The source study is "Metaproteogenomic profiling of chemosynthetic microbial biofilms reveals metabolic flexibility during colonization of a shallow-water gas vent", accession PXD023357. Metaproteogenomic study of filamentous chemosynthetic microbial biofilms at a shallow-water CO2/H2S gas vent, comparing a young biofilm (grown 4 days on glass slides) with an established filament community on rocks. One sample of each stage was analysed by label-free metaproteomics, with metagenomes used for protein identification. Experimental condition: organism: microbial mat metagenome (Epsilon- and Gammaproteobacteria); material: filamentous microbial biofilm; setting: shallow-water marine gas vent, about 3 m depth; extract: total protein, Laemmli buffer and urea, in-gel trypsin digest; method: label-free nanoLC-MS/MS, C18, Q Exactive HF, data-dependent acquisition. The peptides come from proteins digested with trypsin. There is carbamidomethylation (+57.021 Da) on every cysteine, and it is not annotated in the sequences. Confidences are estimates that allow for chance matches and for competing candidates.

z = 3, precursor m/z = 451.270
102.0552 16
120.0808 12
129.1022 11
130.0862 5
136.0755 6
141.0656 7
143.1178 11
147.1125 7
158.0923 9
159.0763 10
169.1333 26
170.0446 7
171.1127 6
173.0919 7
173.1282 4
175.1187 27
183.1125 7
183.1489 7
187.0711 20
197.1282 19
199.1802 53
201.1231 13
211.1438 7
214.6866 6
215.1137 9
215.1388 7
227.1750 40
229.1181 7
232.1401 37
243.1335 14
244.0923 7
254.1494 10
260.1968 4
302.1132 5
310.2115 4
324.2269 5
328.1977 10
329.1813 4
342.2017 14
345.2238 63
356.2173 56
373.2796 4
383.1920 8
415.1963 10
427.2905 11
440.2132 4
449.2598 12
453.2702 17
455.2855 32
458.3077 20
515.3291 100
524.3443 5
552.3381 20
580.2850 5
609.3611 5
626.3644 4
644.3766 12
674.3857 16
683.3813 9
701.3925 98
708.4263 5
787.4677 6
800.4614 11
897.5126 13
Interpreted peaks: 102.0552 = imm E; 143.1178 = int GL-CO; 158.0923 = y1-NH3; 159.0763 = int GE-CO; 169.1333 = int VP-CO; 171.1127 = int GL; 175.1187 = y1; 187.0711 = int GE; 197.1282 = int VP; 199.1802 = a2; 201.1231 = int EV-CO; 215.1137 = y2-NH3; 215.1388 = int LE-CO; 227.1750 = b2; 229.1181 = int EV; 232.1401 = y2; 243.1335 = int LE; 244.0923 = int GEG; 254.1494 = int PVG; 328.1977 = y3-NH3; 342.2017 = int LEV; 345.2238 = y3; 356.2173 = b3; 383.1920 = int PVGE; 427.2905 = a4; 440.2132 = int PVGEG; 449.2598 = y9++; 455.2855 = b4; 458.3077 = y4; 515.3291 = y5; 524.3443 = a5; 552.3381 = b5; 626.3644 = y6-H2O; 644.3766 = y6; 683.3813 = y7-H2O; 701.3925 = y7; 708.4263 = b7; 800.4614 = y8; 897.5126 = y9
Sequence: ILEVPVGEGLLGR (confident)
Molecular formula: C61H106N16O18 | Matched intensity: 83% | Bond coverage: 11 of 12 | Order not fixed by the main ion series: none